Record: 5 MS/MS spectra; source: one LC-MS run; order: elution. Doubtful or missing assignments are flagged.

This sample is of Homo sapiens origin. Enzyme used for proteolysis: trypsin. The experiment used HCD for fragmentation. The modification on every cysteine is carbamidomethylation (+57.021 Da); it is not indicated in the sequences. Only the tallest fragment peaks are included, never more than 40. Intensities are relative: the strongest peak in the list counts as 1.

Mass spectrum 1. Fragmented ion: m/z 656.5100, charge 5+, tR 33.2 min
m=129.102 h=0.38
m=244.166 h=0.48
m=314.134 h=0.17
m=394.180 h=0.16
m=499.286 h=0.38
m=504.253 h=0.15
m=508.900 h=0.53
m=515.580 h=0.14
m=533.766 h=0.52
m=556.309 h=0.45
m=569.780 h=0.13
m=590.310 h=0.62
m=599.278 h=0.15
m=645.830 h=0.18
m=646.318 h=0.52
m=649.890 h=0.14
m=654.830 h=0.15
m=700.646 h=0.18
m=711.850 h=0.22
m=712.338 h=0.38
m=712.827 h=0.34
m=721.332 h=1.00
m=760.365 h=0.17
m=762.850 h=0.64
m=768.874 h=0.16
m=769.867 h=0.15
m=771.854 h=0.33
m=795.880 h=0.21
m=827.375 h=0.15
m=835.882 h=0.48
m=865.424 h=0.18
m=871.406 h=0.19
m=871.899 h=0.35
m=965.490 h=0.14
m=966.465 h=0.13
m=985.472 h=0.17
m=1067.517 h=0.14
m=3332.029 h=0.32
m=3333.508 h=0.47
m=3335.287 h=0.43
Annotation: 721.33 [b12++], 762.85 [b13-H2O++], 590.31 [y12++], 646.32 [y13-NH3++], 533.77 [y11++], 835.88 [b14++], 556.31 [y6], 129.10 [y1-H2O], 499.29 [y5], 771.85 [b13++], 711.85 [y14++], 795.88 [y16-NH3++], 871.41 [b15++], 645.83 [y13-H2O++], 760.37 [y15-NH3++], 768.87 [y15++], 504.25 [b8++], 827.38 [b14-NH3++], 654.83 [y13++], 965.49 [y10], 569.78 [b9++]
Proposed sequence: KFEQSHLHMSSETQANNELTTNGHGPPASK with an M+1 precursor
Reliability: likely
Other contenders: KFEQSHLHMSSETQAN[Deamidated]NELTTNGHGPPASK - long shot; KFEQSHLHMSSETQANNELTTN[Deamidated]GHGPPASK - long shot
Protein match: DNA polymerase delta subunit 3 (POLD3, Q15054)
Protein positions: 154-183
Observed mass: 3277.514 Da (M+1 peak)

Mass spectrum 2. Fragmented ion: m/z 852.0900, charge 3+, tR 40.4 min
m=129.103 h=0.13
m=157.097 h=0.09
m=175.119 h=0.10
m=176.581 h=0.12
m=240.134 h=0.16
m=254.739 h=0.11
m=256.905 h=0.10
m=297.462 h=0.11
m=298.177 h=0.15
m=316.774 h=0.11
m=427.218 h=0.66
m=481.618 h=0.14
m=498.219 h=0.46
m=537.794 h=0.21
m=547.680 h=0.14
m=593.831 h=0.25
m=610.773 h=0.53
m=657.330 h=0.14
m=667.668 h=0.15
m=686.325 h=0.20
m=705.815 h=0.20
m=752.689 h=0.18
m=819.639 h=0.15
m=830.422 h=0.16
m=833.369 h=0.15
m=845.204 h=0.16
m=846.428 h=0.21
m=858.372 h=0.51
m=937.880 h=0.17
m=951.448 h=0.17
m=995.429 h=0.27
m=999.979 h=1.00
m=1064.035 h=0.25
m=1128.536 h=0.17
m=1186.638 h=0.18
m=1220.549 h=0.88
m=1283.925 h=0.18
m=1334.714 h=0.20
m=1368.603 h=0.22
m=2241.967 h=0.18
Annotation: 999.98 [y17++], 1220.55 [y10], 427.22 [b4], 610.77 [y10++], 858.37 [y7], 498.22 [y8++], 995.43 [y8], 1064.04 [y18++], 593.83 [b11++], 686.33 [y5], 1186.64 [b11], 1128.54 [y19++], 951.45 [y16++], 298.18 [b3], 175.12 [y1], 157.10 [a2]
Proposed sequence: SPLEKPHNGLLFPQHGDYQYGR with an M+1 precursor
Reliability: very likely
Share of listed intensity explained: 61%
Protein match: Solute carrier family 35 member E1 (SLC35E1, Q96K37)
Protein positions: 363-384
Observed mass: 2553.248 Da (M+1 peak)

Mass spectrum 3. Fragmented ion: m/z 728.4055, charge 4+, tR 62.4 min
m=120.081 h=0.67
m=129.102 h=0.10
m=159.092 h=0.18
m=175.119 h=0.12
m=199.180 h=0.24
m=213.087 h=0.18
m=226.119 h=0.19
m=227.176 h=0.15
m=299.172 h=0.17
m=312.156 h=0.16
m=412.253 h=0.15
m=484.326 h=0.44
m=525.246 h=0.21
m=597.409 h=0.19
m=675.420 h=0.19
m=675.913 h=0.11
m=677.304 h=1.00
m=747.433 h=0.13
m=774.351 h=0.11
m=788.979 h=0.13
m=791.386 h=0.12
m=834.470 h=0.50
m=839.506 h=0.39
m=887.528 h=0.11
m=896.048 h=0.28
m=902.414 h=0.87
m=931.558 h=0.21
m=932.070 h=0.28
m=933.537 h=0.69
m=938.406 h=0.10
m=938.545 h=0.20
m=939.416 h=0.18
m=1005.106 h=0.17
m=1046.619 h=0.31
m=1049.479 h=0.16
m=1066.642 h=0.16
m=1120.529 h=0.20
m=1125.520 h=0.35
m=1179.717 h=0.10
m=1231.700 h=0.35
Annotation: 677.30 [b5], 902.41 [b7], 120.08 [imm(F)], 839.51 [y15++], 896.05 [y16++], 199.18 [int. LI-CO], 931.56 [y17++], 525.25 [b8++], 938.55 [y8], 1120.53 [b9], 226.12 [int. PQ], 675.42 [y12++], 213.09 [int. DP], 299.17 [int. NIA], 1005.11 [y18++], 1066.64 [y9], 1049.48 [b8], 227.18 [int. LI], 788.98 [y14++], 774.35 [b6], 887.53 [y16-NH3++], 129.10 [y1-H2O], 1179.72 [y10]
Proposed sequence: [Gln->pyro-Glu]-QFRFDPQFALTNIAVLKHNLNSLIK
Reliability: very likely
Share of listed intensity explained: 59%
Protein match: HLA class II histocompatibility antigen, DQ alpha 1 chain (HLA-DQA1, P01909)
Protein positions: 76-100
Observed mass: 2909.593 Da

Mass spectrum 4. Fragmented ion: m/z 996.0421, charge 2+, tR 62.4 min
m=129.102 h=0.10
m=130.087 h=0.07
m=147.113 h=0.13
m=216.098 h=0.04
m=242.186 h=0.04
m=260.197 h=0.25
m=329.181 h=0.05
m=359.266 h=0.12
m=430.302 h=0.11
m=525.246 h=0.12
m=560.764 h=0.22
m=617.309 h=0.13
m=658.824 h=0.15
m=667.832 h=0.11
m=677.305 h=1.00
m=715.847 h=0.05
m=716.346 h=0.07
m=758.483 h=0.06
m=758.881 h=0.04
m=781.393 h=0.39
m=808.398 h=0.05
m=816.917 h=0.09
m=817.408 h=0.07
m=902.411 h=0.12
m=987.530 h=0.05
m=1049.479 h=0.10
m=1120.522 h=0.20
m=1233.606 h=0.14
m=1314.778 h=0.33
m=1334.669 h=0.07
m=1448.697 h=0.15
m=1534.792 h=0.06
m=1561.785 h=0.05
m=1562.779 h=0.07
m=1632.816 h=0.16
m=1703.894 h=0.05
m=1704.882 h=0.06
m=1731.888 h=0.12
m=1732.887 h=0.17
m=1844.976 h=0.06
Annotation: 677.31 [b5], 781.39 [b13++], 1314.78 [y12], 260.20 [y2], 560.76 [b9++], 1120.52 [b9], 1732.89 [b15 isotope], 1632.82 [b14], 1448.70 [b12], 658.82 [b11-H2O++], 1233.61 [b10], 147.11 [y1], 617.31 [b10++], 359.27 [y3], 1731.89 [b15], 525.25 [b8++], 902.41 [b7], 430.30 [y4], 667.83 [b11++], 1049.48 [b8], 129.10 [y1-H2O], 816.92 [b14++], 130.09 [y1-NH3], 716.35 [b12-NH3++], 1562.78 [b13 isotope], 758.48 [y7], 1844.98 [b16], 1703.89 [a15], 715.85 [b12-H2O++], 808.40 [b14-NH3++], 1561.79 [b13], 987.53 [p-NH3++], 329.18 [int. LTN], 242.19 [y2-H2O], 216.10 [int. TN]
Proposed sequence: [Gln->pyro-Glu]-QFRFDPQFALTNIAVLK
Reliability: near certain
Share of listed intensity explained: 94%
Protein match: HLA class II histocompatibility antigen, DQ alpha 1 chain (HLA-DQA1, P01909)
Protein positions: 76-92
Observed mass: 1990.070 Da

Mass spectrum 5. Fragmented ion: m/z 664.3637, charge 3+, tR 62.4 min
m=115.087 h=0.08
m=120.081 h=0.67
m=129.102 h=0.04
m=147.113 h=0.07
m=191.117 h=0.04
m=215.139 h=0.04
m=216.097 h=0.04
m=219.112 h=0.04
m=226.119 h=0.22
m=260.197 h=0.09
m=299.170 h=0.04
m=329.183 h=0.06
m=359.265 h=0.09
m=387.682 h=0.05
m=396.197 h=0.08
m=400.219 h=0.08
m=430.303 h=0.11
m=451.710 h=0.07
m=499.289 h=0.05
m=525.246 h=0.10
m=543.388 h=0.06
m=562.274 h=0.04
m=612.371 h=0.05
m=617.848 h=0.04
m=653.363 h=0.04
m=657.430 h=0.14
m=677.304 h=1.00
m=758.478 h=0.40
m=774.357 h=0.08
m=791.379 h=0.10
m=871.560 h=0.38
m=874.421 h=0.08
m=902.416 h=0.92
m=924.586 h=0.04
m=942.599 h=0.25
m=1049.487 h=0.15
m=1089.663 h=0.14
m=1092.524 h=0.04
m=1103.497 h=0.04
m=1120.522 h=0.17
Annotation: 677.30 [b5], 902.42 [b7], 120.08 [imm(F)], 758.48 [y7], 871.56 [y8], 942.60 [y9], 226.12 [int. PQ], 1120.52 [b9], 1049.49 [b8], 657.43 [y6], 1089.66 [y10], 430.30 [y4], 525.25 [b8++], 359.27 [y3], 260.20 [y2], 874.42 [a7], 774.36 [b6], 400.22 [int. ALTN], 147.11 [y1], 451.71 [b7++], 329.18 [int. LTN], 543.39 [y5], 387.68 [b6++], 562.27 [b4], 299.17 [int. NIA], 219.11 [int. FA], 215.14 [int. LT], 216.10 [int. TN], 191.12 [int. FA-CO], 924.59 [y9-H2O], 129.10 [y1-H2O], 1092.52 [a9], 1103.50 [b9-NH3]
Proposed sequence: [Gln->pyro-Glu]-QFRFDPQFALTNIAVLK
Reliability: near certain
Share of listed intensity explained: 93%
Protein match: HLA class II histocompatibility antigen, DQ alpha 1 chain (HLA-DQA1, P01909)
Protein positions: 76-92
Observed mass: 1990.069 Da